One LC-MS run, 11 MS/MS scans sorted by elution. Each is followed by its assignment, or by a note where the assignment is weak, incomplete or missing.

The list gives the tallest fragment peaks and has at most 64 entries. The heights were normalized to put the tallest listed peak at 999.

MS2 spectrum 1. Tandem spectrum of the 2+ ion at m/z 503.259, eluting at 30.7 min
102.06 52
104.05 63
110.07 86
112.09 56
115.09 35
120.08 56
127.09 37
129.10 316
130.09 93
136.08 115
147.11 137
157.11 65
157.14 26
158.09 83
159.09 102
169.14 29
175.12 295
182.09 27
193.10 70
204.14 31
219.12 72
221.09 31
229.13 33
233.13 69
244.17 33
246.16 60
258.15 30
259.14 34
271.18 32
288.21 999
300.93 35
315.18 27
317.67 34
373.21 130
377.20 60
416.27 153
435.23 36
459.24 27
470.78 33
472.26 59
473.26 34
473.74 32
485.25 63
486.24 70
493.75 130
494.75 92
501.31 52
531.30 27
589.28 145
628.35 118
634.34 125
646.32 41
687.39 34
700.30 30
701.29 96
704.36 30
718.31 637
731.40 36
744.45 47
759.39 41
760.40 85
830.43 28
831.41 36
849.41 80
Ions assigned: none made
Leading candidate: not identified

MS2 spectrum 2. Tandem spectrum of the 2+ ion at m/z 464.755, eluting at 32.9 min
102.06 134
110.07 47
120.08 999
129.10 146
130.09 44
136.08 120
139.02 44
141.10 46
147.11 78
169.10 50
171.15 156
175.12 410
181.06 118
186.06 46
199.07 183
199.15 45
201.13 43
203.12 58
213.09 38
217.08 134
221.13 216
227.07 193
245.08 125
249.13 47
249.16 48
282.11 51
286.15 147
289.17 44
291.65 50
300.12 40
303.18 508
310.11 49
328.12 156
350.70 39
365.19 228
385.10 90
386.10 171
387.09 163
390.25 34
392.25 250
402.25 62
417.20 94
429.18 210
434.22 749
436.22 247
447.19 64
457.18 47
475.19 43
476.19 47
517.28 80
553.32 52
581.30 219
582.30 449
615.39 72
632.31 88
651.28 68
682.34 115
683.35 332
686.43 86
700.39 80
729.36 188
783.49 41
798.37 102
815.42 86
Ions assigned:
y1 +R	175.12
y3 +SK	390.25
y4 +Y	553.32
y5 +F	700.39
y5 2+	350.70
y6 +D	815.42
a2	201.13
Imm-F	120.08
Imm-Y	136.08
Leading candidate: IDFYSKR
Estimated probability: 0.75

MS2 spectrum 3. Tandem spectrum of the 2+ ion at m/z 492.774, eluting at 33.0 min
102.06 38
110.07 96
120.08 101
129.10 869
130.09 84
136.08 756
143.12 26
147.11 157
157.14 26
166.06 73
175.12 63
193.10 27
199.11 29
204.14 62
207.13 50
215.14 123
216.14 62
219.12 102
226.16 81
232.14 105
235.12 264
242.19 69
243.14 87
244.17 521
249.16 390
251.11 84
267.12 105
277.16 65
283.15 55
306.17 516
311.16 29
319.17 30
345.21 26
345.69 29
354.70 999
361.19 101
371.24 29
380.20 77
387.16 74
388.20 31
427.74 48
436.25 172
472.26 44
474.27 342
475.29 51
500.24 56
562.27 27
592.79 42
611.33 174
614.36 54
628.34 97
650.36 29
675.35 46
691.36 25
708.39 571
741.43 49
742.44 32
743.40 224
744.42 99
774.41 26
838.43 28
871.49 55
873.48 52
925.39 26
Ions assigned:
y1 +R	175.12
y2 +G	232.14
y3 +E	361.19
y4 +I	474.27
y5 +H	611.33
y5 2+	306.17
y6 +P	708.39
y6 2+	354.70
b2 +LY	277.16
y6-NH3	691.36
y6-H2O 2+	345.69
a2	249.16
int PH-CO	207.13
int IE-CO	215.14
int PH	235.12
int IE	243.14
int HIE	380.20
Imm-E	102.06
Imm-H	110.07
Imm-Y	136.08
Leading candidate: LYPHIEGR
Estimated probability: 0.95

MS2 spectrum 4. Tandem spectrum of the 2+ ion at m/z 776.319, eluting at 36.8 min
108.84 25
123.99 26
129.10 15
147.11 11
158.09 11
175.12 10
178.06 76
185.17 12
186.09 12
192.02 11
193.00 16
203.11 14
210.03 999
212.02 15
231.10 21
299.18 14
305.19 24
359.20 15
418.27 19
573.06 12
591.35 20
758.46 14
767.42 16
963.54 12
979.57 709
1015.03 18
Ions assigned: none made
Leading candidate: not identified

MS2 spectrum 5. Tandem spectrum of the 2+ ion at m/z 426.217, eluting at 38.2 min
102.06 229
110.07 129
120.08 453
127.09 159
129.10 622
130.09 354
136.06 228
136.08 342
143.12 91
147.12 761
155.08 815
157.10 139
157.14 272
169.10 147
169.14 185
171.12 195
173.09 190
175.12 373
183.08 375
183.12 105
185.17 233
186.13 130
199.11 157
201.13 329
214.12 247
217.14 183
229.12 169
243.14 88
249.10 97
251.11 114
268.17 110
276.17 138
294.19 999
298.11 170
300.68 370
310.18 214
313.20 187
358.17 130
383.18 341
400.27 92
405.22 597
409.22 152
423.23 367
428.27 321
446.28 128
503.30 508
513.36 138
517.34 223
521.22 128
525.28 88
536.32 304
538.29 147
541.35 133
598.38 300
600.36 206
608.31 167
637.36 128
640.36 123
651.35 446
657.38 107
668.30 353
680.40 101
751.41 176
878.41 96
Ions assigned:
y1 +K	147.12
y2 +F	294.19
y3 +E	423.23
y4 +L	536.32
y5 +D	651.35
y1-H2O	129.10
y1-NH3	130.09
y2-H2O	276.17
y3-H2O	405.22
b2-H2O	183.08
b3-H2O	298.11
a1	102.06
a2	173.09
int DLE	358.17
Imm-F	120.08
Leading candidate: EADLEFK
Estimated probability: 0.90

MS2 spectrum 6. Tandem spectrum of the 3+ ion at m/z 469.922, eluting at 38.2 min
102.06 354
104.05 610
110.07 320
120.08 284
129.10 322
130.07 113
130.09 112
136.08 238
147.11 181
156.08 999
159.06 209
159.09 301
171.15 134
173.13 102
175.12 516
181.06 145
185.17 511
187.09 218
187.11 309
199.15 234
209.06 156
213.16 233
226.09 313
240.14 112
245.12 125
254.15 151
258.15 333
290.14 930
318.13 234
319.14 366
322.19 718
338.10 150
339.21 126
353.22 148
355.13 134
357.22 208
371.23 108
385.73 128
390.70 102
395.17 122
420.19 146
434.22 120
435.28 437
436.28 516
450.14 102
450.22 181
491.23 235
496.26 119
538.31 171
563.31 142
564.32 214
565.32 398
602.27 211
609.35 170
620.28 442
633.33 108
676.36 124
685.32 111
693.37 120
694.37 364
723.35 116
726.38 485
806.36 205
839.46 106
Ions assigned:
y1 +K	147.11
y5	633.33
y7 2+ +FS	434.22
y1-NH3	130.09
Imm-H	110.07
Imm-F	120.08
Imm-Y	136.08
Leading candidate: KPDSLFSSVYHK
Estimated probability: 0.15
Could also be: DKAPDTGLATVYR isolated at M+1, probability 0.10

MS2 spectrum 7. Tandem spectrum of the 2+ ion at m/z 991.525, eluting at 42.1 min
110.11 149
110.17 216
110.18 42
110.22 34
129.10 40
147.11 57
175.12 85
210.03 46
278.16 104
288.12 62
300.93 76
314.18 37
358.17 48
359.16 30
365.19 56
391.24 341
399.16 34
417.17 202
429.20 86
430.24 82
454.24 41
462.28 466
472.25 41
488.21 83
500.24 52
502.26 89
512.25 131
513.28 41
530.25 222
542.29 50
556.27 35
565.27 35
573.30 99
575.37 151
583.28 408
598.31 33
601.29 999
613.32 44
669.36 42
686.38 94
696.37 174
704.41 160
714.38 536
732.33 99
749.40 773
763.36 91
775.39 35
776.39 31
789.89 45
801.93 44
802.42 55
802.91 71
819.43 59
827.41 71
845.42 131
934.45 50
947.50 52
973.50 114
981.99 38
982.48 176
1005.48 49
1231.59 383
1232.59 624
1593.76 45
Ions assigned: none made
Leading candidate: none found

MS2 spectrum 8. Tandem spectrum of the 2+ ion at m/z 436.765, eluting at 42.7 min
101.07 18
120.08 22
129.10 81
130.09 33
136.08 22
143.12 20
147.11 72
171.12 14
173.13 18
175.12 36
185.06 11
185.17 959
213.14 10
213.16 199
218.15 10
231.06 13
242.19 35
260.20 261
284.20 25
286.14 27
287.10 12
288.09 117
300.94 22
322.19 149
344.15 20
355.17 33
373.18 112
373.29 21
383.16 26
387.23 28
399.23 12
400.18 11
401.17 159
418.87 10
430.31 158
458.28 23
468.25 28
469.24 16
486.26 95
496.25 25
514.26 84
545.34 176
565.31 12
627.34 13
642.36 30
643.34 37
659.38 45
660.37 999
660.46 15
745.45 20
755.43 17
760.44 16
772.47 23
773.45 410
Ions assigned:
y1 +K	147.11
y6	660.37
y7 +L	773.45
y7 2+	387.23
b2 +VL	213.16
b3 +A	284.20
b6 +EVD	627.34
y1-H2O	129.10
y1-NH3	130.09
y6-H2O	642.36
y6-NH3	643.34
y7-H2O	755.43
a2	185.17
int EVD	344.15
Leading candidate: VLAEVDVK
Estimated probability: 0.65

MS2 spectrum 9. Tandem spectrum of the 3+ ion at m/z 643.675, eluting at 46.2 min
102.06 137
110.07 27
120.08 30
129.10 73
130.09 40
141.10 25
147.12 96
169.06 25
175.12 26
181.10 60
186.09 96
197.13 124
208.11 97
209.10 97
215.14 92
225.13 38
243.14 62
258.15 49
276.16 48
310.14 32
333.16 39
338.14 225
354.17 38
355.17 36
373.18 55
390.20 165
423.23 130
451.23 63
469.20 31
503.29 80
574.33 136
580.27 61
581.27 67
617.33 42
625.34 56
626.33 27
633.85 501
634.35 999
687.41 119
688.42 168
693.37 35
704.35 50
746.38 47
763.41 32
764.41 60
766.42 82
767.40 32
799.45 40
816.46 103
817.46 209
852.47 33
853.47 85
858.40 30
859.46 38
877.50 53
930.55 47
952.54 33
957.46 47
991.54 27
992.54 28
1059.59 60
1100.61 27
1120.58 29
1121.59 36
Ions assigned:
y1 +K	147.12
y7	617.33
y8 +E	746.38
y9 +L	859.46
b7	858.40
b8 +V	957.46
y1-H2O	129.10
y1-NH3	130.09
y3-NH3	258.15
Imm-E	102.06
Leading candidate: RLQANDC[Carbamidomethyl]VLLEGDLGAGK
Estimated probability: 0.90
Likely interfering peptide: QPEIELAINEK (2+, m/z 642.36): y2 276.16, y3 390.20, y4 503.29, y5 574.33, y6 687.41, y7 816.46

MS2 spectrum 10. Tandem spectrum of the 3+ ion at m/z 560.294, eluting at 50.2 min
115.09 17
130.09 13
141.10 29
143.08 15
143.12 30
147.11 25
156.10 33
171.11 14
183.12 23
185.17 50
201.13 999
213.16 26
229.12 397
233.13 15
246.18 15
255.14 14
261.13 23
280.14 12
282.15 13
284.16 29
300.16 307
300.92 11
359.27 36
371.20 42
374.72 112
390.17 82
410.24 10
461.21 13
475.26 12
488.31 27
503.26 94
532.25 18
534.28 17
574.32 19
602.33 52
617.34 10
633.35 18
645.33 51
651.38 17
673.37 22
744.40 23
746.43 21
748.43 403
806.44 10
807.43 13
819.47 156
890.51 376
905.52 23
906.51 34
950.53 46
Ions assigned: none made
Leading candidate: no peptide assigned

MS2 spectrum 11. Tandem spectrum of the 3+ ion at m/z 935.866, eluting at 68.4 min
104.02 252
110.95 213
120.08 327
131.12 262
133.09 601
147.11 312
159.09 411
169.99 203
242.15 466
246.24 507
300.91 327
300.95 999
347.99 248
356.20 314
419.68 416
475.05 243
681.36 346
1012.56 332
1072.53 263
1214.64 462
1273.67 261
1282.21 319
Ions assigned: none made
Leading candidate: no peptide assigned

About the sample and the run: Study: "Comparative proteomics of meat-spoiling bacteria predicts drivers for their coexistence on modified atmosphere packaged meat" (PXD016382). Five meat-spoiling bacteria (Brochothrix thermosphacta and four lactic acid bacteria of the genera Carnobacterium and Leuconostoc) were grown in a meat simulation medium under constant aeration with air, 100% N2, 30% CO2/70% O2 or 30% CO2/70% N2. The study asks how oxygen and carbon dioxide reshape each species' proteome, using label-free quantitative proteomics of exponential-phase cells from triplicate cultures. Sample conditions: material: bacterial cells; medium: meat simulation medium; time: exponential growth phase. Proteolytic enzyme: trypsin. The measurements used Q Exactive HF-X as the mass spectrometer and HCD for fragmentation.